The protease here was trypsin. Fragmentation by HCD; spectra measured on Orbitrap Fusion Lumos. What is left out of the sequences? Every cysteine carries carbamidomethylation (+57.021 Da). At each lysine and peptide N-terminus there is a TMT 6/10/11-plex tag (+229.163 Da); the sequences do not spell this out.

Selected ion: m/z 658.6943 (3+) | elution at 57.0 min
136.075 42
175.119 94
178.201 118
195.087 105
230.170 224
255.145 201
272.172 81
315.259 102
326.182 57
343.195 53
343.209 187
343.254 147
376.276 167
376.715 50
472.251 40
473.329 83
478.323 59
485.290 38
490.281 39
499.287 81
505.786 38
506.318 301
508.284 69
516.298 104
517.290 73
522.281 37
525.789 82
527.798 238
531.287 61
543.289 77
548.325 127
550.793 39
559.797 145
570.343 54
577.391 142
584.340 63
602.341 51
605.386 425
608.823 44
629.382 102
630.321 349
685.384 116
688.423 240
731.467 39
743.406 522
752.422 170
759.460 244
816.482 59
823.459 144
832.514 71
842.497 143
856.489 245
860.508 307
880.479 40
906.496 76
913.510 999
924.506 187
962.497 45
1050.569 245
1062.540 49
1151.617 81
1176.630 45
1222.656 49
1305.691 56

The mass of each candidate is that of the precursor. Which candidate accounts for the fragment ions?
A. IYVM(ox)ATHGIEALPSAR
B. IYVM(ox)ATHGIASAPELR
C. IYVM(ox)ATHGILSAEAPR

Final answer: C, IYVM(ox)ATHGILSAEAPR. b and y ions matched: 16 for A, 16 for B and 21 for C.

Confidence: 99%
Fragment assignments: {"y9": 913.510, "y7": 743.406, "b3": 605.386, "y6": 630.321, "b6-CH4SO": 860.508, "b2": 506.318, "y8": 856.489, "y10": 1050.569, "b5-CH4SO": 759.460, "b4-CH4SO": 688.423, "whole tag": 230.170, "y2-NH3": 255.145, "y3": 343.209, "b6": 924.506, "b4": 752.422, "b1": 343.254, "b8 2+": 559.797, "b5": 823.459, "a3": 577.391, "internal HG": 195.087, "a1": 315.259, "y1": 175.119, "y10 2+": 525.789, "y11": 1151.617, "y2": 272.172, "y5": 543.289, "b6-H2O": 906.496, "b7 2+": 531.287, "a2": 478.323, "y3-NH3": 326.182, "y13-CH4SO": 1305.691, "y12": 1222.656, "immonium Y": 136.075, "y4": 472.251, "b8-H2O 2+": 550.793, "b7-H2O 2+": 522.281}